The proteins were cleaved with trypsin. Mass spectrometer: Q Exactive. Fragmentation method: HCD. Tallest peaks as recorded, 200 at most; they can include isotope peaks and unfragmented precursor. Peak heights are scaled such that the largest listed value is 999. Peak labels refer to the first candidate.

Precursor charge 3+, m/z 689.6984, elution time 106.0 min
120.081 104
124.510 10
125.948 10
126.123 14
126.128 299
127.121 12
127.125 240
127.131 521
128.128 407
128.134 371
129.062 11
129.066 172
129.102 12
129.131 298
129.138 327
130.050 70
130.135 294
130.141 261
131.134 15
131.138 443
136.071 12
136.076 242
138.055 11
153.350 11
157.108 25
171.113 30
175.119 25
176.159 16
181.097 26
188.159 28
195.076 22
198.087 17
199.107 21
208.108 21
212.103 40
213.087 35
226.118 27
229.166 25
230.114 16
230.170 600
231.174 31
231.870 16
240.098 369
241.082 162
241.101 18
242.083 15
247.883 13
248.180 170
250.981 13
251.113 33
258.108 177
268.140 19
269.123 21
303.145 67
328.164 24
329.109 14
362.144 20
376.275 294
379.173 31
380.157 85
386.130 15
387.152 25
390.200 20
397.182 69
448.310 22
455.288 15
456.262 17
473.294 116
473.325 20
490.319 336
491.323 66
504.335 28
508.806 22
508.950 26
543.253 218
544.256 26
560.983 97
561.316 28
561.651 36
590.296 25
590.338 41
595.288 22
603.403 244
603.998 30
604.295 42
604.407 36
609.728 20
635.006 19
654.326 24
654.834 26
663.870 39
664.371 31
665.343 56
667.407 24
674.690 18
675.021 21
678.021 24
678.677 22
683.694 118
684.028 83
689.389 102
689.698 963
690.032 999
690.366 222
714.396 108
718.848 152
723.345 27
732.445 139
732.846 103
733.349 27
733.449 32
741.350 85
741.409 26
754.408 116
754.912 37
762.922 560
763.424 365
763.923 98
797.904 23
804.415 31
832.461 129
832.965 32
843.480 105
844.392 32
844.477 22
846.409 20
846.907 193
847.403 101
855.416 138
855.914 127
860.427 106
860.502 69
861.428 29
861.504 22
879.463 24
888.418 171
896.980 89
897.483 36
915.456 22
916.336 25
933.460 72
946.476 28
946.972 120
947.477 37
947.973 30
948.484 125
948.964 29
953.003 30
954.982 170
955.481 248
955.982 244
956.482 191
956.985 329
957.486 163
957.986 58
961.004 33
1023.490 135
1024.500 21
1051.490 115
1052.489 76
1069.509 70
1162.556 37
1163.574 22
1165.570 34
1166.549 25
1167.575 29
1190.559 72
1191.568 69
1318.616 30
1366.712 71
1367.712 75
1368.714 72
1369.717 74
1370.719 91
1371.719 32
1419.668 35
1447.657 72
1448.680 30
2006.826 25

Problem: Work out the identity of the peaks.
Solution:
m/z 376.275: y1
m/z 490.319: y2
m/z 603.403: y3
m/z 732.445: y4
m/z 860.502: y5
m/z 508.806: y6^2
m/z 590.338: y7^2
m/z 663.870: y8^2
m/z 714.396: y9^2
m/z 762.922: y10^2
m/z 560.983: y11^3
m/z 603.998: y12^3
m/z 258.108: b2
m/z 387.152: b3
m/z 543.253: b4
m/z 741.350: b6
m/z 888.418: b7
m/z 1051.490: b8
m/z 604.295: b9^2
m/z 732.846: b11^2
m/z 846.409: b13^2
m/z 473.294: y2-NH3
m/z 843.480: y5-NH3
m/z 754.408: y10-NH3^2
m/z 832.461: y11-NH3^2
m/z 896.980: y12-NH3^2
m/z 961.004: y13-NH3^2
m/z 240.098: b2-H2O
m/z 241.082: b2-NH3
m/z 723.345: b6-H2O
m/z 1190.559: b9-NH3
m/z 595.288: b9-H2O^2
m/z 1318.616: b10-NH3
m/z 1447.657: b11-NH3
m/z 230.114: a2
m/z 860.427: a7
m/z 1023.490: a8
m/z 683.694: precursor-H2O^3
m/z 689.698: precursor^3
m/z 171.113: PT-CO internal
m/z 181.097: PT-H2O internal
m/z 199.107: PT internal
m/z 665.343: PTFYR internal
m/z 120.081: F immonium
m/z 136.076: Y immonium
m/z 230.170: intact tag
m/z 126.123: tag reporter
m/z 126.128: tag reporter
m/z 127.121: tag reporter
m/z 127.125: tag reporter
m/z 127.131: tag reporter
m/z 128.128: tag reporter
m/z 128.134: tag reporter
m/z 129.131: tag reporter
m/z 129.138: tag reporter
m/z 130.135: tag reporter
m/z 130.141: tag reporter
m/z 131.134: tag reporter
m/z 131.138: tag reporter
m/z 231.174: intact tag iso1
m/z 241.101: b2-H2O iso1
m/z 242.083: b2-NH3 iso1
m/z 491.323: y2 iso1
m/z 544.256: b4 iso1
m/z 561.316: y11^3 iso1
m/z 561.651: y11^3 iso2
m/z 604.407: y3 iso1
m/z 664.371: y8^2 iso1
m/z 684.028: precursor-H2O^3 iso1
m/z 690.032: precursor^3 iso1
m/z 690.366: precursor^3 iso2
m/z 733.349: b11^2 iso1
m/z 733.449: y4 iso1
m/z 754.912: y10-NH3^2 iso1
m/z 763.424: y10^2 iso1
m/z 763.923: y10^2 iso2
m/z 832.965: y11-NH3^2 iso1
m/z 844.477: y5-NH3 iso1
m/z 861.428: a7 iso1
m/z 861.504: y5 iso1
m/z 897.483: y12-NH3^2 iso1
m/z 1024.500: a8 iso1
m/z 1052.489: b8 iso1
m/z 1191.568: b9-NH3 iso1

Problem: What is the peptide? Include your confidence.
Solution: (ac)-SQERPTFYRQELNK(tmt) [99%]